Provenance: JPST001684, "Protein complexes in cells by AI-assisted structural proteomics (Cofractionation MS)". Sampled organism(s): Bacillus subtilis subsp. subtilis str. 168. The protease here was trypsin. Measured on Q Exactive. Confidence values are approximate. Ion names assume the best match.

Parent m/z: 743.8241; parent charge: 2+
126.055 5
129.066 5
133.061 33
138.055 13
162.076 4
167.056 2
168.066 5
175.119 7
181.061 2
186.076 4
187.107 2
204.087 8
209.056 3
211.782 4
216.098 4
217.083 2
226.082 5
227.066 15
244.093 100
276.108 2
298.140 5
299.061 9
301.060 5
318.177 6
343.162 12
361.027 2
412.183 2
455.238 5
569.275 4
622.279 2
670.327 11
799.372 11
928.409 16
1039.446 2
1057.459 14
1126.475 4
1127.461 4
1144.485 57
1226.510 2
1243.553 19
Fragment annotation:
175.119	y1
187.107	internal VS
216.098	a2
217.083	internal SE
226.082	b2-H2O
227.066	b2-NH3
244.093	b2
318.177	y2
343.162	b3
412.183	b4-H2O
455.238	y3
569.275	y4
622.279	y10++
670.327	y5
799.372	y6
928.409	y7
1039.446	y8-H2O
1057.459	y8
1126.475	y9-H2O
1127.461	y9-NH3
1144.485	y9
1243.553	y10
Suggested sequence: DQVSEEETNHE[+14.0157]R (prob. 90%)
Modified residues: methylation on E11; Matched intensity: 73%; Organism: Bacillus subtilis; Neutral mass: 1485.634 Da